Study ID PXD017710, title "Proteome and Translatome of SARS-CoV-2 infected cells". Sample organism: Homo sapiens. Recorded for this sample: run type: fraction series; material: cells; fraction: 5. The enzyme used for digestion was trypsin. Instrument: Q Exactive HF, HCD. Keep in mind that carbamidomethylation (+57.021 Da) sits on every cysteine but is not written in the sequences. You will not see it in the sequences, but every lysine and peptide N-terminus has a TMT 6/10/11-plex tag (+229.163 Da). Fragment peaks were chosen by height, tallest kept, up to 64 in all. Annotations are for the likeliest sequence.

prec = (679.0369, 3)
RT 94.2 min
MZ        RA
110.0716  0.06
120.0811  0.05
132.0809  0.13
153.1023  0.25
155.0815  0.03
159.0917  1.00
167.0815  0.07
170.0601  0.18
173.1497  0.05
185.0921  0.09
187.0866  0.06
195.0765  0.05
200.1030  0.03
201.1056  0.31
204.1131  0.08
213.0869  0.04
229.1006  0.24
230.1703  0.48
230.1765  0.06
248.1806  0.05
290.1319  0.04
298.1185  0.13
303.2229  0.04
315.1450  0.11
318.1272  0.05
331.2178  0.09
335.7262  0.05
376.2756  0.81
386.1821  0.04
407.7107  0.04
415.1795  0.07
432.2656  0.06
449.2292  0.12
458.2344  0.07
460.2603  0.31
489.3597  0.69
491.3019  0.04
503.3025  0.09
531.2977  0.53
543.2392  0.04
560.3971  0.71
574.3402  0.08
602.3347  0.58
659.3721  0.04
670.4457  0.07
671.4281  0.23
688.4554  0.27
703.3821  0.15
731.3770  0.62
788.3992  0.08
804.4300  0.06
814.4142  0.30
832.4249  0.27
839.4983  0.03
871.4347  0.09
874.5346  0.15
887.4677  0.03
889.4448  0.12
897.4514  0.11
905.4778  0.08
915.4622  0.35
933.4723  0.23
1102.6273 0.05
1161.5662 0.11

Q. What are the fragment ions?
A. {"159.0917": "imm. W", "200.1030": "internal QA", "201.1056": "internal PM-CO", "229.1006": "internal PM", "230.1703": "intact tag", "290.1319": "internal MW-CO", "303.2229": "a1", "315.1450": "internal WQ", "318.1272": "internal MW", "331.2178": "b1", "376.2756": "y1", "386.1821": "internal WQA", "415.1795": "internal PMW", "432.2656": "a2", "460.2603": "b2", "489.3597": "y2", "503.3025": "a3", "531.2977": "b3", "543.2392": "internal PMWQ", "560.3971": "y3", "574.3402": "a4", "602.3347": "b4", "670.4457": "y4-H2O", "671.4281": "y4-NH3", "688.4554": "y4", "703.3821": "a5", "731.3770": "b5", "804.4300": "a6", "814.4142": "b6-H2O", "832.4249": "b6", "874.5346": "y5", "905.4778": "a7", "915.4622": "b7-H2O", "933.4723": "b7", "1102.6273": "y7", "1161.5662": "b9"}

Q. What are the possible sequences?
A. {"TEAAETTPMWQALK": "very strong, 99%"}

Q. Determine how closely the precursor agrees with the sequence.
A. Theoretical m/z 679.0360; mass error +1.3 ppm.